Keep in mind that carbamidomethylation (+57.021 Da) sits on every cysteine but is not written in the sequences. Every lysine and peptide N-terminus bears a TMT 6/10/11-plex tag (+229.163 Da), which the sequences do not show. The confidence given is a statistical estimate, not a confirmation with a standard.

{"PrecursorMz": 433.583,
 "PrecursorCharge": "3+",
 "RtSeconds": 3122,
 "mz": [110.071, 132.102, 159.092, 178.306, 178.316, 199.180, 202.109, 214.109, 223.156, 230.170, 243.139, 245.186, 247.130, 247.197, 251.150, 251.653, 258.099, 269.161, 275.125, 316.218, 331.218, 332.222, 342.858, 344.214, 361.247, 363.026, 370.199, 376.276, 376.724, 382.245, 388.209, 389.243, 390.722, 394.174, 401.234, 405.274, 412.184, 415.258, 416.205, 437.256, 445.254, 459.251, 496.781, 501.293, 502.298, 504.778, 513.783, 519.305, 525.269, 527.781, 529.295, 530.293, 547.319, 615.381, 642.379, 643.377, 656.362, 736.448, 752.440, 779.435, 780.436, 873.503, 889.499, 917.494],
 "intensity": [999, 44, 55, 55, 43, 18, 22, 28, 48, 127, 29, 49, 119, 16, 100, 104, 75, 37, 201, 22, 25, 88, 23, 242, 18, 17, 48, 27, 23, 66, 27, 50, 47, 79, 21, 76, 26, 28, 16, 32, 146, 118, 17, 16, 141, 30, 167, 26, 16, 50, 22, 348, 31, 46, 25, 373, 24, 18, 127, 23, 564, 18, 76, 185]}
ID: NWLHHHLI
ID confidence: 0.99
Share of listed intensity explained: 74%
Backbone bonds with an ion: 7 of 7
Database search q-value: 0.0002
Observed mass: 1297.727 Da
Fragment matches: 110.071 (imm. H), 780.436 (b4), 643.377 (b3), 530.293 (b2), 344.214 (b1), 275.125 (int. HH), 917.494 (b5), 502.298 (a2), 752.440 (a4), 230.170 (intact tag), 247.130 (int. HH-CO), 459.251 (b5^2+), 251.150 (int. LH), 889.499 (a5), 382.245 (y3), 159.092 (imm. W), 527.781 (b6^2+), 245.186 (y2), 223.156 (int. LH-CO), 390.722 (b4^2+), 615.381 (a3), 132.102 (y1), 388.209 (int. LHH), 519.305 (y4), 412.184 (int. HHH), 656.362 (y5), 316.218 (a1), 525.269 (int. LHHH), 501.293 (y4-H2O)

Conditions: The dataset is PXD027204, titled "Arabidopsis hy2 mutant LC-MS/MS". Source species: Arabidopsis thaliana. Conditions of this sample: strain: Col-4; material: seedlings; genotype: wild type; medium: half-strength Murashige and Skoog, 1% sucrose, agar; fraction: 5. Digestion was done with trypsin. Fragmentation: HCD; instrument: Orbitrap Fusion Lumos.